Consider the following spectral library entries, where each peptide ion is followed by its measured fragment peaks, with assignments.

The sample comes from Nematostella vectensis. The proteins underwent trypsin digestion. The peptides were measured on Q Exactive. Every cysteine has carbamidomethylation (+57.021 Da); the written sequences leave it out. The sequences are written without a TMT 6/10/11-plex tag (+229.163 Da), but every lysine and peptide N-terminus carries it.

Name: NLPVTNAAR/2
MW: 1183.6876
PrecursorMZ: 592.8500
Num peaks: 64
112.087 18 immonium R-NH3
115.086 8
116.070 8
119.081 4
120.081 6
133.042 9
135.038 7
158.092 24 y1-NH3
175.118 86 y1
176.159 31
188.159 19
216.097 5
229.129 9 y2-NH3
230.169 100 whole tag
273.211 4
277.677 15
287.190 5
289.206 31
300.166 4 y3-NH3
316.217 11 a1
317.201 42
318.121 5
344.211 61 b1
368.730 6
377.735 6
414.208 5 y4-NH3
429.301 23 a2
457.295 45 b2
515.254 4 y5-NH3
532.283 5 y5
570.790 7
570.836 7
577.798 8
583.844 5 parent-H2O++
584.335 13 parent-NH3++
625.423 5 a4
653.415 20 b4
659.377 8
711.375 6 y7-NH3
728.402 57 y7
736.453 6 b5-H2O
746.408 5
754.462 8 b5
769.349 8
807.368 5
841.484 16 y8
849.379 7
866.402 19
867.402 33
868.501 12 b6
939.541 8 b7
954.433 8
955.433 15
955.525 15
991.436 6
1008.457 6
1009.541 4
1024.473 4
1025.472 18
1026.467 62
1026.564 21
1027.560 73
1091.587 4
1166.587 14
Est. probability: 99%

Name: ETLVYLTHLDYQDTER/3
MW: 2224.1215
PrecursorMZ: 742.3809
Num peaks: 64
101.071 2 immonium Q
102.055 2 immonium E
110.071 100 immonium H
112.087 3 immonium R-NH3
116.070 2
120.081 2
136.075 43 immonium Y
156.076 6
158.092 3 y1-NH3
167.092 3
175.118 23 y1
195.087 2
211.118 4 internal-TH-CO
215.138 3 internal-TL
223.154 7 internal-HL-CO
230.169 12 whole tag
239.113 9 internal-TH
248.180 2
251.149 8 internal-HL
301.243 2
304.161 3 y2
329.237 3
348.165 2
352.197 2 internal-LTH
359.212 5 b1
360.190 2
366.176 3 internal-HLD
376.275 3
386.259 2
388.182 2 y3-NH3
405.208 19 y3
418.242 2
432.219 22
460.259 8 b2
467.223 2 internal-THLD
520.234 4 y4
529.317 2
545.347 3 a3
573.343 32 b3
579.838 2
644.416 3 a4
648.292 4 y5
672.410 52 b4
807.478 4 a5
811.355 25 y6
835.473 34 b5
909.360 2 y7-NH3
926.382 25 y7
948.557 13 b6
1005.576 4
1031.594 11 b7-H2O
1039.465 23 y8
1049.606 11 b7
1050.528 3
1053.556 12
1140.661 2
1156.540 3
1163.609 2
1168.655 2 b8-H2O
1176.522 13 y9
1186.664 2 b8
1277.571 7 y10
1390.650 2 y11
1414.772 5 b10
Est. probability: 99%

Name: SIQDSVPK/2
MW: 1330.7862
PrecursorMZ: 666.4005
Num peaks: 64
110.071 16
114.119 4
114.128 11
115.086 15
133.043 4
136.075 4
141.102 4
146.060 5
156.119 11
174.054 22
174.130 15
176.159 11
188.159 7
192.154 6
195.076 4
226.118 12
230.169 70 whole tag
248.180 4
274.187 4
289.206 6 a1
306.107 6
316.198 8
317.201 25 b1
329.237 5
331.217 4
347.212 10
358.228 4
376.275 14 y1
386.259 5
402.290 8 a2
417.189 4
430.285 15 b2
433.296 7
434.216 10
473.327 100 y2
487.306 8
532.328 11
536.305 4
547.301 6
558.349 9 b3
572.394 5 y3
659.427 23 y4
661.343 10
673.369 38 b4
742.391 5 b5-H2O
758.358 4
760.401 31 b5
774.452 7 y5
775.385 31
831.475 14 a6
841.458 6 b6-H2O
859.469 31 b6
886.416 10
902.511 7 y6
903.443 12
934.443 7
983.469 8
1000.496 21
1015.596 5 y7
1102.627 6
1156.653 4
1173.660 14
1174.664 34
1313.779 9
Est. probability: 99%